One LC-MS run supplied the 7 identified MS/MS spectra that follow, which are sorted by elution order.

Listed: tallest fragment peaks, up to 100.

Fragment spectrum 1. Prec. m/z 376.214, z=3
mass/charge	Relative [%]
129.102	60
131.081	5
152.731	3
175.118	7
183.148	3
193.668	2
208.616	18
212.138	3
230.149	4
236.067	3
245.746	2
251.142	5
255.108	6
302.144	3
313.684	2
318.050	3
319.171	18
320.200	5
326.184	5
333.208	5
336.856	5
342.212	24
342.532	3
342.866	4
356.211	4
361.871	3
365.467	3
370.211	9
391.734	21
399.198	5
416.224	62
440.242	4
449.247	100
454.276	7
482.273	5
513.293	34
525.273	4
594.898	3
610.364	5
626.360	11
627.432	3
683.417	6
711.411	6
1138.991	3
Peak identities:
- 175.118: y1
- 319.171: y3
- 416.224: y4
- 208.616: y4^2
- 626.360: y6
- 313.684: y6^2
- 391.734: y7^2
- 449.247: y8^2
- 513.293: y9^2
- 342.532: y9^3
- 230.149: b2
- 251.142: b4^2
- 711.411: b6
- 356.211: b6^2
- 302.144: y3-NH3
- 399.198: y4-NH3
- 440.242: y8-H2O^2
- 212.138: b2-H2O
- 683.417: a6
- 370.211: p-H2O^3
- 482.273: int(DRPI)
Matches:
1. TKDRPIPSGR, very high, 99%
Intensity explained: 67% | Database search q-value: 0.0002 | Protein: Protoheme IX farnesyltransferase (ctaB-2, A0A060HUC0)

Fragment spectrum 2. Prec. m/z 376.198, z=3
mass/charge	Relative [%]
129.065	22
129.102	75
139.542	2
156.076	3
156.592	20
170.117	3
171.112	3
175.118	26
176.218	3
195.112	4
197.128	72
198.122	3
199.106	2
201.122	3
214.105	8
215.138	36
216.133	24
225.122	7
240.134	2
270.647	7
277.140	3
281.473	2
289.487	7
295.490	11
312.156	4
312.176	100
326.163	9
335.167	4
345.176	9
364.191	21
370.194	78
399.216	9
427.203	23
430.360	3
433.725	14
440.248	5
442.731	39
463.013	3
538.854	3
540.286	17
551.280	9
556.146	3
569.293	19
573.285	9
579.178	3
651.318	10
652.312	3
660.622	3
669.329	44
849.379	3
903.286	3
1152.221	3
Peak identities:
- 175.118: y1
- 312.176: y2
- 156.592: y2^2
- 427.203: y3
- 214.105: y3^2
- 540.286: y4
- 270.647: y4^2
- 669.329: y5
- 335.167: y5^2
- 399.216: y6^2
- 442.731: y7^2
- 295.490: y7^3
- 651.318: y5-H2O
- 326.163: y5-H2O^2
- 433.725: y7-H2O^2
- 225.122: b2-H2O
- 312.156: b3-H2O
- 440.248: b4-H2O
- 569.293: b5-H2O
- 215.138: a2
- 370.194: p-H2O^3
- 198.122: int(SK-H2O)
- 201.122: int(IS)
- 216.133: int(SK)
- 345.176: int(SKE)
Matches:
1. EISKELDHR, very high, 99%
Intensity explained: 66% | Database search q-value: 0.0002 | Protein: Heat-shock protein Hsp21 (hsp21, A0A060HNM8)

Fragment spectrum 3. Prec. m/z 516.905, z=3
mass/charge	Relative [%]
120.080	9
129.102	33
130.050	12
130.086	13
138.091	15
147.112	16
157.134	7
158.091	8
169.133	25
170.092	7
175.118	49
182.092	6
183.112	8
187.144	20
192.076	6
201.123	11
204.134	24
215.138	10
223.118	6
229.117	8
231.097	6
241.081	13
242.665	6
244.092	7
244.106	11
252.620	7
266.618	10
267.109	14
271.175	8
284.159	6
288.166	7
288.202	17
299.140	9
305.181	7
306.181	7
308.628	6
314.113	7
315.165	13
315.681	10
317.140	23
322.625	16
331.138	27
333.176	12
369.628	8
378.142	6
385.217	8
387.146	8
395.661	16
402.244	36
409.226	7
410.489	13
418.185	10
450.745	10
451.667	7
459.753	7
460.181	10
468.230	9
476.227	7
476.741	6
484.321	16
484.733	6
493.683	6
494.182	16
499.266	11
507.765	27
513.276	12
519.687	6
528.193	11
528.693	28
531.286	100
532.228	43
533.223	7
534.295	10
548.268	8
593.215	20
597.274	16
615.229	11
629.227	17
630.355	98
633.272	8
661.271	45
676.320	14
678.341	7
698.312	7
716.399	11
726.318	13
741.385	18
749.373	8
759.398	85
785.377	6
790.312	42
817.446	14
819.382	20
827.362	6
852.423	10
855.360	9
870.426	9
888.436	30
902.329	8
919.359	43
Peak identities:
- 175.118: y1
- 288.202: y2
- 402.244: y3
- 531.286: y4
- 630.355: y5
- 315.681: y5^2
- 759.398: y6
- 888.436: y7
- 418.185: b3
- 532.228: b4
- 266.618: b4^2
- 661.271: b5
- 331.138: b5^2
- 790.312: b6
- 395.661: b6^2
- 919.359: b7
- 460.181: b7^2
- 158.091: y1-NH3
- 271.175: y2-NH3
- 385.217: y3-NH3
- 513.276: y4-H2O
- 741.385: y6-H2O
- 870.426: y7-H2O
- 468.230: b4-CH4SO
- 597.274: b5-CH4SO
- 322.625: b5-NH3^2
- 726.318: b6-CH4SO
- 387.146: b6-NH3^2
- 855.360: b7-CH4SO
- 902.329: b7-NH3
- 451.667: b7-NH3^2
- 633.272: a5
- 201.123: int(EV-CO)
- 229.117: int(EV)
- 244.092: int(NE)
Matches:
1. M[+15.9949]RNNEEEVENLR, very high, 99%
Intensity explained: 54% | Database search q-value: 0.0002 | Protein: Putative phosphate transport regulator (NVIE_0472, A0A060HGD1)

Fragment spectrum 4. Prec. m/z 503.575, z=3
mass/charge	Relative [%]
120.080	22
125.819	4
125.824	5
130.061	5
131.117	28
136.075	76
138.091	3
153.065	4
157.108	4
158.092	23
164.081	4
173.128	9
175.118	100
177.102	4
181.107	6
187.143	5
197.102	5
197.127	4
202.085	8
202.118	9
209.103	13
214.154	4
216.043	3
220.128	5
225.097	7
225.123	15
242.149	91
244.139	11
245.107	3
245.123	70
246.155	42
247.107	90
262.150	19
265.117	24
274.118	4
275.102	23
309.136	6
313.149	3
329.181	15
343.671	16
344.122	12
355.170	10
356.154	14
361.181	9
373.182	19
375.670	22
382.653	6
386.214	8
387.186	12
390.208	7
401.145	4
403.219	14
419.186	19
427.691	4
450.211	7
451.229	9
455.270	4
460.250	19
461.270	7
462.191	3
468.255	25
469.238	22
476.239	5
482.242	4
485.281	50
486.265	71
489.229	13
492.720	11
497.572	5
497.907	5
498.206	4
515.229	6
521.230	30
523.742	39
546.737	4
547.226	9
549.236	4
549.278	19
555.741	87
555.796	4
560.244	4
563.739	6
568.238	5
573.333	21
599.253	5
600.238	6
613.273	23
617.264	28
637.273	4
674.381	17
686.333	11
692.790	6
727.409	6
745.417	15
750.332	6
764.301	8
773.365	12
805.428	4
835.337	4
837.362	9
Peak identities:
- 175.118: y1
- 246.155: y2
- 361.181: y3
- 460.250: y4
- 573.333: y5
- 674.381: y6
- 745.417: y7
- 686.333: y13^2
- 209.103: b2
- 560.244: b5
- 617.264: b6
- 309.136: b6^2
- 764.301: b7
- 382.653: b7^2
- 835.337: b8
- 157.108: y1-H2O
- 158.092: y1-NH3
- 329.181: y6-NH3^2
- 727.409: y7-H2O
- 599.253: b6-H2O
- 181.107: a2
- 482.242: p-CH4SO^3
- 497.572: p-H2O^3
- 136.075: imm(Y)
- 497.907: p-H2O^3+i
Matches:
1. HASTYGM[+15.9949]ATLVDAR, very high, 99%
Intensity explained: 28% | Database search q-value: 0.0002 | Protein: Phosphoglycerate kinase (pgk, A0A060HG26)

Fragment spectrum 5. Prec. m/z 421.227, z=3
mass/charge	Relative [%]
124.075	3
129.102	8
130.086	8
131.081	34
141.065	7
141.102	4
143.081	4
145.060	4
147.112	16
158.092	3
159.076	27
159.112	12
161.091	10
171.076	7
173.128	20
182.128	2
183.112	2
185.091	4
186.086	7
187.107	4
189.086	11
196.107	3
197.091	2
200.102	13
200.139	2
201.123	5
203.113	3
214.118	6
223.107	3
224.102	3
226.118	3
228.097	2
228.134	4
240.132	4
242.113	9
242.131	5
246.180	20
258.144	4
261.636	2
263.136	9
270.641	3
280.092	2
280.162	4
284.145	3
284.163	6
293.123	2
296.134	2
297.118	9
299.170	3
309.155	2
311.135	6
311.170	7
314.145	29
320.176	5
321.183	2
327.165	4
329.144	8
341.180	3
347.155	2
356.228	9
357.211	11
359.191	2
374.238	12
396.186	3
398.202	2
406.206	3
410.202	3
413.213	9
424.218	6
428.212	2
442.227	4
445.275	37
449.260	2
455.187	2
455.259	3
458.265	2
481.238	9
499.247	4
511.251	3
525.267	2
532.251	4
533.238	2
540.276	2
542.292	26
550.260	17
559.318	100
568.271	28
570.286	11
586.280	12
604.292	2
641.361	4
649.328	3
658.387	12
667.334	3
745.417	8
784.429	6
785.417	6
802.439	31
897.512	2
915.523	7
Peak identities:
- 147.112: y1
- 246.180: y2
- 374.238: y3
- 445.275: y4
- 559.318: y5
- 280.162: y5^2
- 658.387: y6
- 745.417: y7
- 802.439: y8
- 915.523: y9
- 458.265: y9^2
- 159.076: b2
- 347.155: b4
- 604.292: b7
- 129.102: y1-H2O
- 130.086: y1-NH3
- 356.228: y3-H2O
- 357.211: y3-NH3
- 542.292: y5-NH3
- 641.361: y6-NH3
- 321.183: y6-NH3^2
- 784.429: y8-H2O
- 785.417: y8-NH3
- 897.512: y9-H2O
- 449.260: y9-H2O^2
- 141.065: b2-H2O
- 242.113: b3-H2O
- 329.144: b4-H2O
- 442.227: b5-H2O
- 499.247: b6-H2O
- 586.280: b7-H2O
- 131.081: a2
- 145.060: int(GS)
- 158.092: int(NA-CO)
- 159.112: int(SV-CO)
- 161.091: int(TS-CO)
- 171.076: int(TS-H2O)
- 173.128: int(SL-CO)
- 183.112: int(SL-H2O)
- 186.086: int(NA)
- 187.107: int(SV)
- 189.086: int(TS)
- 200.102: int(AQ)
- 200.139: int(QV-CO)
- 201.123: int(SL)
- 214.118: int(VN)
- 228.134: int(QV)
- 240.132: int(SLG-H2O)
- 258.144: int(SLG)
- 299.170: int(AQV)
- 314.145: int(NAQ)
- 359.191: int(TSLG)
- 413.213: int(VNAQ)
Matches:
1. GTTSLGSVNAQVK, very high, 99%
Intensity explained: 74% | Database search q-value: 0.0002 | Protein: Uncharacterized protein (NVIE_016740, A0A060HS03)

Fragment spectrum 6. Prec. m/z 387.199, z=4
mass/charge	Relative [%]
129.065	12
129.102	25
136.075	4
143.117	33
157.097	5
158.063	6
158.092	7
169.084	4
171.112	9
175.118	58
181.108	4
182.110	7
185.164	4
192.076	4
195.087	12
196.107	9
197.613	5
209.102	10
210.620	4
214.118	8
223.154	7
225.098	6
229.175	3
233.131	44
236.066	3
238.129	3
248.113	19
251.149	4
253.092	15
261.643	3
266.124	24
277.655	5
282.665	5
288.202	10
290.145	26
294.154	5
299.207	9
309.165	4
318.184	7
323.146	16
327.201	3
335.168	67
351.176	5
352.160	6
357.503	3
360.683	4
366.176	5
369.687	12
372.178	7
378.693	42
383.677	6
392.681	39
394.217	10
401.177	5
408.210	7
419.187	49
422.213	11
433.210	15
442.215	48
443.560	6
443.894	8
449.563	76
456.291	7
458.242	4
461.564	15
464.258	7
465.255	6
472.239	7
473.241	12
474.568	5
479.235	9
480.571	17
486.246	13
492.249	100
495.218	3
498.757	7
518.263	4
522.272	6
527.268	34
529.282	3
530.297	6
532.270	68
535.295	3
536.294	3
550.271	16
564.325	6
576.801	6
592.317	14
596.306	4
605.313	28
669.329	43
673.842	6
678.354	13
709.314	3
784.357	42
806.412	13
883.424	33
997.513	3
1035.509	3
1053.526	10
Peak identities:
- 175.118: y1
- 290.145: y2
- 419.187: y3
- 532.270: y4
- 669.329: y5
- 335.168: y5^2
- 784.357: y6
- 392.681: y6^2
- 883.424: y7
- 442.215: y7^2
- 498.757: y8^2
- 1053.526: y9
- 527.268: y9^2
- 576.801: y10^2
- 605.313: y11^2
- 673.842: y12^2
- 449.563: y12^3
- 473.241: y13^3
- 492.249: y14^3
- 129.065: b2
- 169.084: b4^2
- 550.271: b7
- 158.092: y1-NH3
- 401.177: y3-H2O
- 383.677: y6-H2O^2
- 433.210: y7-H2O^2
- 1035.509: y9-H2O
- 518.263: y9-H2O^2
- 596.306: y11-H2O^2
- 522.272: a7
- 129.102: int(GV-CO)
- 143.117: int(GI-CO)
- 157.097: int(GV)
- 171.112: int(GI)
- 181.108: int(AH-CO)
- 195.087: int(HG)
- 209.102: int(AH)
- 214.118: int(GVG)
- 223.154: int(HI-CO)
- 225.098: int(DH-CO)
- 251.149: int(HI)
- 253.092: int(DH)
- 266.124: int(GAH)
- 294.154: int(HGV)
- 323.146: int(GAHG)
- 327.201: int(GVGI)
- 351.176: int(HGVG)
- 352.160: int(VDH)
- 366.176: int(DHI)
- 495.218: int(DHIE)
Matches:
1. AGAHGVGIVDHIEDR, very high, 99%
Intensity explained: 71% | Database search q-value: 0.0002 | Protein: Argininosuccinate synthase (argG, A0A060HL48)

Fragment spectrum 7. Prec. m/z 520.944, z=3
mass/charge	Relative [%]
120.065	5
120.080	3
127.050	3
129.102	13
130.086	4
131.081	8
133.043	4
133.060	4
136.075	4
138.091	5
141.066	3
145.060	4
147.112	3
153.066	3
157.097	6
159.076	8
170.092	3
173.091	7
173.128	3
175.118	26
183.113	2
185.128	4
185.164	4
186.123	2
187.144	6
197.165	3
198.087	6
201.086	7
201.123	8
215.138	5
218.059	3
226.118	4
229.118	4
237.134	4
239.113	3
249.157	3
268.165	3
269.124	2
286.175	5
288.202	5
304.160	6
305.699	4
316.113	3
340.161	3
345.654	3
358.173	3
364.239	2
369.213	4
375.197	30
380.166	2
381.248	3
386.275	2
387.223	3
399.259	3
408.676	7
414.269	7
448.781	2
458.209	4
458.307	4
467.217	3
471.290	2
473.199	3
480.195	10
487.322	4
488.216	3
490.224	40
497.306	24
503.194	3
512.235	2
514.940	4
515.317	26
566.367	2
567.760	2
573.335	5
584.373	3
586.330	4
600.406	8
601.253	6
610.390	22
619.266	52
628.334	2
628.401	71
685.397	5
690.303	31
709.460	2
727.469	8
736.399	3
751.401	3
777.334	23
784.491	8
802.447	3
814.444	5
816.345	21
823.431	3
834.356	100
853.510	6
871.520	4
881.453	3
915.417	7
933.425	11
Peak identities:
- 175.118: y1
- 304.160: y2
- 375.197: y3
- 490.224: y4
- 619.266: y5
- 690.303: y6
- 345.654: y6^2
- 777.334: y7
- 834.356: y8
- 933.425: y9
- 467.217: y9^2
- 414.269: b4
- 515.317: b5
- 628.401: b6
- 727.469: b7
- 364.239: b7^2
- 784.491: b8
- 871.520: b9
- 358.173: y3-NH3
- 473.199: y4-NH3
- 601.253: y5-H2O
- 380.166: y7-H2O^2
- 816.345: y8-H2O
- 408.676: y8-H2O^2
- 915.417: y9-H2O
- 458.209: y9-H2O^2
- 497.306: b5-H2O
- 249.157: b5-H2O^2
- 610.390: b6-H2O
- 305.699: b6-H2O^2
- 709.460: b7-H2O
- 853.510: b9-H2O
- 386.275: a4
- 487.322: a5
- 600.406: a6
- 514.940: p-H2O^3
- 127.050: int(GS-H2O)
- 129.102: int(VG-CO)
- 131.081: int(SA-CO)
- 141.066: int(SA-H2O)
- 145.060: int(GS)
- 157.097: int(VG)
- 159.076: int(SA)
- 173.091: int(TA)
- 185.128: int(AL)
- 187.144: int(LT-CO)
- 201.086: int(AE)
- 215.138: int(LT)
- 268.165: int(TAL-H2O)
- 286.175: int(TAL)
- 316.113: int(AED)
- 387.223: int(TALT)
- 399.259: int(ALTI)
Matches:
1. KTALTIVGSAEDAER, very high, 99%
Intensity explained: 80% | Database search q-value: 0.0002 | Protein: A-type ATP synthase subunit I (atpI, A0A060HN12)

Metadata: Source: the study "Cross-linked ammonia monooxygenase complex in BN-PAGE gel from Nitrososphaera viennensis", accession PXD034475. Material from Nitrososphaera viennensis EN76 was analysed. Sample details: strain: EN76; material: membrane protein complex (ammonia monooxygenase band); treatment: DSSO cross-linking; medium: freshwater medium with ammonium chloride and pyruvate, continuous culture; extract: DDM membrane extract, BN-PAGE band 7. Enzymatic digestion was performed using trypsin. The fragmentation method was HCD, and the measurements were made on Q Exactive HF.